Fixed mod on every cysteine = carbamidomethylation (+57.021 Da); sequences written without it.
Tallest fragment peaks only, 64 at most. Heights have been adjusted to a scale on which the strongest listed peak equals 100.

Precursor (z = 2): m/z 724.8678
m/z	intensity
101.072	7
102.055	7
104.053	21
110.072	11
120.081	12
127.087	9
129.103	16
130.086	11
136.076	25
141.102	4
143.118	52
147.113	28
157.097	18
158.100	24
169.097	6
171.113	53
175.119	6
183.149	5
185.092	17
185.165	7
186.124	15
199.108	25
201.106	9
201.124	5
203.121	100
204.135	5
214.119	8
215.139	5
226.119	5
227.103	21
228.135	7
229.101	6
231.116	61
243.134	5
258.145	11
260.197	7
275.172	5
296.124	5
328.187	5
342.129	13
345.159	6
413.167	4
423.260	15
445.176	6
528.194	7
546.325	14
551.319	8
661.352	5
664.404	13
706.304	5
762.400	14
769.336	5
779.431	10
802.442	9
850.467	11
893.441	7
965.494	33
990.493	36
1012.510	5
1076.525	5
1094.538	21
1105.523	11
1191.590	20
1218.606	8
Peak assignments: 171.113 = b2 | 143.118 = a2 | 965.494 = y8 | 147.113 = y1 | 136.076 = imm. Y | 1094.538 = y9 | 1191.590 = y10 | 129.103 = y1-18 | 423.260 = y3 | 762.400 = y6-17 | 664.404 = y5 | 342.129 = int. PED | 130.086 = y1-17 | 258.145 = b3 | 850.467 = y7 | 779.431 = y6 | 551.319 = y4 | 260.197 = y2 | 101.072 = imm. Q | 102.055 = imm. E | 528.194 = int. PEDAD | 1076.525 = y9-18 | 413.167 = int. PEDA
Proposed peptides:
1) GLSPEDADLQYLK, 0.99
Formula: C64H101N15O23
Share of listed intensity explained: 41%
Backbone bonds with an ion: 11 of 12
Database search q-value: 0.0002
Neutral mass: 1447.721 Da
Residues whose order the peaks leave open: G1-L2

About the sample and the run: Digested with trypsin. Recorded on Q Exactive.